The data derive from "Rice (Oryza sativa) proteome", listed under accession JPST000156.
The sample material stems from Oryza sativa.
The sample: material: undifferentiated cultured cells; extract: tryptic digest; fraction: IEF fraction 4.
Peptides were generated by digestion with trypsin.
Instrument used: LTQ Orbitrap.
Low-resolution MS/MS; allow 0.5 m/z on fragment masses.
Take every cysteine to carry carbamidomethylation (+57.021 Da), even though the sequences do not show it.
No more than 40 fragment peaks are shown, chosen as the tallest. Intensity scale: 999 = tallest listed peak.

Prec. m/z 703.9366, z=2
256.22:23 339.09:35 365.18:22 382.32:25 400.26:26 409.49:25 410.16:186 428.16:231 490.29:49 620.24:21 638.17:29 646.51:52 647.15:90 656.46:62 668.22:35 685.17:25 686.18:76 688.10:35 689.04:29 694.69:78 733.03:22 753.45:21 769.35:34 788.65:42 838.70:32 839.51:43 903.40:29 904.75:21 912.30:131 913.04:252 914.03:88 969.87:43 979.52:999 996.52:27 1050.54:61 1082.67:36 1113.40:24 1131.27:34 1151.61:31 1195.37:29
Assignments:
ion	m/z
b3	256.22
b4-H2O	339.09
a5	400.26
b5-H2O	410.16
b5	428.16
y9^2+	490.29
b7-H2O	620.24
y7	769.35
y9	979.52
y10	1050.54
y11	1151.61
Peptide call: ALATAPIIPIAVEK (firm)
Elemental formula: C66H115N15O18
Calculated monoisotopic mass: 1405.8545 Da
Error: +3.0 ppm
Explained intensity: 54%
Bond coverage: 4 of 13
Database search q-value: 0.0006
Organism: Oryza sativa
Precursor neutral mass: 1405.859 Da
Residues the ladder does not order: A1-A3, P6-I7, I8-K14